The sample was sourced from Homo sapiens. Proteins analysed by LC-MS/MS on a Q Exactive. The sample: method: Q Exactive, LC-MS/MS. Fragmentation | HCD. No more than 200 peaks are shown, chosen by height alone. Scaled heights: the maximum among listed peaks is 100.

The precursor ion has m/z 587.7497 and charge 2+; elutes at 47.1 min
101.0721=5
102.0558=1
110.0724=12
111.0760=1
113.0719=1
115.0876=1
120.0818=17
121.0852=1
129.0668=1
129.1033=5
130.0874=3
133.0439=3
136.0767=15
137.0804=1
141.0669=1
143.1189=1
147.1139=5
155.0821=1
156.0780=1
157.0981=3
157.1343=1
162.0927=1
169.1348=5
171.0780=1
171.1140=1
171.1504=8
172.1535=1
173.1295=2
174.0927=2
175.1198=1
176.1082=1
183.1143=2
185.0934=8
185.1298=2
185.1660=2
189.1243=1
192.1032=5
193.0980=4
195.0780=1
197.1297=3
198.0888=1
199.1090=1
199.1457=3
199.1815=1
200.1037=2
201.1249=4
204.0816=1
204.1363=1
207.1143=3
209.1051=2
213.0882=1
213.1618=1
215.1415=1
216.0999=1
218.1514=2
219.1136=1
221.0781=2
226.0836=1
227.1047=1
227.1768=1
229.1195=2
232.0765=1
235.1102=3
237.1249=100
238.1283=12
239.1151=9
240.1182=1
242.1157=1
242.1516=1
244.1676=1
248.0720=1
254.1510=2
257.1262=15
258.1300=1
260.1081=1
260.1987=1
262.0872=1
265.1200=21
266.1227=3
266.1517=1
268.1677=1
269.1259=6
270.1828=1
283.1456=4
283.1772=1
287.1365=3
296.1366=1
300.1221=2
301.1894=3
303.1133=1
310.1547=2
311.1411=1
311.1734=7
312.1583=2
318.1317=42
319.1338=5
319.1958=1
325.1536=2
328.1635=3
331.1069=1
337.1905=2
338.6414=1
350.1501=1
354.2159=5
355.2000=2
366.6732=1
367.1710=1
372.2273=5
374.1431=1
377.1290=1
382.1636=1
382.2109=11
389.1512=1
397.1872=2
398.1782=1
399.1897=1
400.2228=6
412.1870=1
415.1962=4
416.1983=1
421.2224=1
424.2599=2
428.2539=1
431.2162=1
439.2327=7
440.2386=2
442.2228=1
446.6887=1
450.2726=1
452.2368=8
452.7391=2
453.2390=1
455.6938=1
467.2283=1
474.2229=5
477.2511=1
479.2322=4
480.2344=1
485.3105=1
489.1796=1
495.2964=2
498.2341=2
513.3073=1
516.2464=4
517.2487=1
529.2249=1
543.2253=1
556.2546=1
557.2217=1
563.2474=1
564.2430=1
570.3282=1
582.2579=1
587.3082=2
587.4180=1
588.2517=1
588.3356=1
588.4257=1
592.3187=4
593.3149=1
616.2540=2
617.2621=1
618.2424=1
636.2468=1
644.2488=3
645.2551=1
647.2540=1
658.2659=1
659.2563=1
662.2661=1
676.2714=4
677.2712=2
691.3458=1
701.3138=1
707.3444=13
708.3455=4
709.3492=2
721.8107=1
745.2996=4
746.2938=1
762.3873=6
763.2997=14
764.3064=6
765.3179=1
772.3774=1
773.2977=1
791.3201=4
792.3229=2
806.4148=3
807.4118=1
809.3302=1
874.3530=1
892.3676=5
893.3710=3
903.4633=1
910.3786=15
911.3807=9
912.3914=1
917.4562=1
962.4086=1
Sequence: TYFSC(+57.02)TSAHT
Confidence: 99%
Close rivals: -
Formula: C50H71N13O18S; Precursor error: +7.5 ppm; Explained intensity: 45%; Protein match: Succinate dehydrogenase [ubiquinone] flavoprotein subunit, mitochondrial (SDHA, P31040); Taxon: Homo sapiens; Observed mass: 1173.485 Da; Order not shown by the fragments: T1-Y2, H9-T10
Marked peaks: y2 = 257.1262, y3 = 328.1635, y4 = 415.1962, y5 = 516.2464, y6 = 676.2714, y6++ = 338.6414, y8 = 910.3786, y8++ = 455.6938, b2 = 265.1200, b3 = 412.1870, b5 = 659.2563, y1-H2O = 102.0558, y2-H2O = 239.1151, y3-H2O = 310.1547, y4-H2O = 397.1872, y5-H2O = 498.2341, y6-H2O = 658.2659, y7-H2O = 745.2996, y8-H2O = 892.3676, y8-H2O++ = 446.6887, a2 = 237.1249, int FS-CO = 207.1143, int AH = 209.1051, int FS = 235.1102, int SC(+57.02) = 248.0720, int C(+57.02)T = 262.0872, int YF-CO = 283.1456, int SAH = 296.1366, int YF = 311.1411, Imm-H = 110.0724, Imm-F = 120.0818, Imm-C(cam) = 133.0439, Imm-Y = 136.0767, Imm-H 13C = 111.0760, Imm-F 13C = 121.0852, Imm-Y 13C = 137.0804, a2 13C = 238.1283, y2-H2O 13C = 240.1182, y2 13C = 258.1300, b2 13C = 266.1227, y4 13C = 416.1983, y5 13C = 517.2487, y6 13C = 677.2712, y8-H2O 13C = 893.3710, y8 13C = 911.3807, y8 13C2 = 912.3914